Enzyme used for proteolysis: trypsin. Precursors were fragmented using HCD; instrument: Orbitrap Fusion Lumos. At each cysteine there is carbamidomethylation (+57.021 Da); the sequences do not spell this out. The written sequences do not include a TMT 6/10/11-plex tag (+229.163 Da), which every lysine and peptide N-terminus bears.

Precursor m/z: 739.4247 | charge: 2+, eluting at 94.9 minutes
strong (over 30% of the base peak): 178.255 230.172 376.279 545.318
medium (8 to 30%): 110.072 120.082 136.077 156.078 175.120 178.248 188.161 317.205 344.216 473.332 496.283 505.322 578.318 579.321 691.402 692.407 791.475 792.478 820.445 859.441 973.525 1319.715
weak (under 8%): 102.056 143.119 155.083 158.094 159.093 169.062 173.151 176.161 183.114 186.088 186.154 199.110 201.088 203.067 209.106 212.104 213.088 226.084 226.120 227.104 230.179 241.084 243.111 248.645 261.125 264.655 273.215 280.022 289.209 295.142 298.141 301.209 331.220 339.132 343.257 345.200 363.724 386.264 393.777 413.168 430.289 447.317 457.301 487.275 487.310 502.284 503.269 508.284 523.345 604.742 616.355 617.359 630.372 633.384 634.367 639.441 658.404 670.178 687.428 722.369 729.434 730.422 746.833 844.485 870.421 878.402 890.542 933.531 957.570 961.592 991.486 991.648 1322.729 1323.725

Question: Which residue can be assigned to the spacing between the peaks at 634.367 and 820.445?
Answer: A gap of 186.078 fits tryptophan (W), residue mass 186.079.

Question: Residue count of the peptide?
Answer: Its length is 8 residues.

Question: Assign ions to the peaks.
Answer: immonium E (102.056), immonium W (159.093), tag ion (230.172), a1 (289.209), b1 (317.205), y1 (376.279), b2 (430.289), y2-H2O (487.310), y2 (505.322), b3 (545.318), y3-H2O (616.355), y3 (634.367), b4 (658.404), precursor-H2O++ (730.422), y4 (820.445), b5 (844.485), y5 (933.531), b6 (973.525)

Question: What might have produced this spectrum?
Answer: SLDIWEEK (99%)

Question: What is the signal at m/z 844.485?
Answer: The ion observed at m/z 844.485 is b5. It represents the first 5 residues (SLDIW), charge 1+.

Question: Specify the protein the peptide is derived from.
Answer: Prephenate dehydrogenase (Dhaf_3393, B8FPH9), residues 256 to 263.

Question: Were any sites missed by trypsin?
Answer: No site was missed.